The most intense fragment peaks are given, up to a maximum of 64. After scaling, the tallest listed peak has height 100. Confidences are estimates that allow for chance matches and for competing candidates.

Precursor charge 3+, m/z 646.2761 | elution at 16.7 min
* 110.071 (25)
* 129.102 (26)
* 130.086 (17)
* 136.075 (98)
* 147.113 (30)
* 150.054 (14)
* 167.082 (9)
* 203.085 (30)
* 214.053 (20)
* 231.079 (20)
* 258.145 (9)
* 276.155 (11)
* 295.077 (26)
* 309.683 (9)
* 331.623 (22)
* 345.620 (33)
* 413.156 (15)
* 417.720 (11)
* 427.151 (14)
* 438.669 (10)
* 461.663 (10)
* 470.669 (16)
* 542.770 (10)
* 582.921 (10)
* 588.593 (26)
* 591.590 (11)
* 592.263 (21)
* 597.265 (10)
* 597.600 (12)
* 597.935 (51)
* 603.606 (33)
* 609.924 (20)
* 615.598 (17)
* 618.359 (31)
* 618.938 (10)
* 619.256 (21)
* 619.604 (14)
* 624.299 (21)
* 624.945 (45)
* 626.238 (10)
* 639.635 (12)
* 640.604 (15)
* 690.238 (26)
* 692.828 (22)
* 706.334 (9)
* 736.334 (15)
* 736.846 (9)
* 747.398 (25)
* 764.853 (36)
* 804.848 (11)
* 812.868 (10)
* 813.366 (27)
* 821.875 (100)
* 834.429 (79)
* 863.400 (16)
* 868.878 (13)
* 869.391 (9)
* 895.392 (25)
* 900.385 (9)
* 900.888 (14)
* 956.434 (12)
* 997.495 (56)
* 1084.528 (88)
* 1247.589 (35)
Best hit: M[Oxidation]M[Oxidation]NGSHYSYSESRVEK
Reliability: 0.99
Runners-up: none
Mods: oxidation on M1 and oxidation on M2 | Precursor error: -1.4 ppm | Matched intensity: 69% | Bonds covered: 12 of 15 | From protein: Parkinson disease protein 7 homolog (Park7, Q99LX0) | Taxon: Mus musculus | Measured neutral mass: 1935.806 Da | Order not fixed by the main ion series: G4-S5, S12-V14
Explained peaks:
* 110.071 (25) "H immonium"
* 129.102 (26) "y1-H2O"
* 130.086 (17) "y1-NH3"
* 136.075 (98) "Y immonium"
* 147.113 (30) "y1"
* 150.054 (14) "?"
* 167.082 (9) "?"
* 203.085 (30) "?"
* 214.053 (20) "?"
* 231.079 (20) "b2-CH4SO"
* 258.145 (9) "y2-H2O"
* 276.155 (11) "y2"
* 295.077 (26) "b2"
* 309.683 (9) "y5++"
* 331.623 (22) "?"
* 345.620 (33) "b6++"
* 413.156 (15) "?"
* 417.720 (11) "y7++"
* 427.151 (14) "b7++"
* 438.669 (10) "?"
* 461.663 (10) "b8-H2O++"
* 470.669 (16) "b8++"
* 542.770 (10) "y9++"
* 582.921 (10) "?"
* 588.593 (26) "?"
* 591.590 (11) "?"
* 592.263 (21) "?"
* 597.265 (10) "y15+++"
* 597.600 (12) "y15+++ iso1"
* 597.935 (51) "?"
* 603.606 (33) "?"
* 609.924 (20) "?"
* 615.598 (17) "?"
* 618.359 (31) "y5"
* 618.938 (10) "?"
* 619.256 (21) "?"
* 619.604 (14) "?"
* 624.299 (21) "y10++"
* 624.945 (45) "precursor-CH4SO+++"
* 626.238 (10) "b6-CH4SO"
* 639.635 (12) "?"
* 640.604 (15) "precursor-NH3+++"
* 690.238 (26) "b6"
* 692.828 (22) "y11++"
* 706.334 (9) "?"
* 736.334 (15) "?"
* 736.846 (9) "?"
* 747.398 (25) "y6"
* 764.853 (36) "y13++"
* 804.848 (11) "?"
* 812.868 (10) "y14-H2O++"
* 813.366 (27) "y14-NH3++"
* 821.875 (100) "y14++"
* 834.429 (79) "y7"
* 863.400 (16) "y15-CH4SO++"
* 868.878 (13) "?"
* 869.391 (9) "?"
* 895.392 (25) "y15++"
* 900.385 (9) "?"
* 900.888 (14) "?"
* 956.434 (12) "?"
* 997.495 (56) "y8"
* 1084.528 (88) "y9"
* 1247.589 (35) "y10"

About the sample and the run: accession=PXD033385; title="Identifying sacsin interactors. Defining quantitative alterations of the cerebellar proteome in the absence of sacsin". Organisms in this study: Homo sapiens and Mus musculus. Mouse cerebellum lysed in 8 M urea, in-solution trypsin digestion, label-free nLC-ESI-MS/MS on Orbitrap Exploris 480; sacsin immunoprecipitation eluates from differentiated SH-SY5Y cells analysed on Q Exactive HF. Experimental condition: strain: C57BL/6; material: cerebellum; genotype: wild type; extract: whole tissue lysate (8 M urea); method: Orbitrap Exploris 480. Peptides were produced with trypsin as the protease. Fragmented using HCD.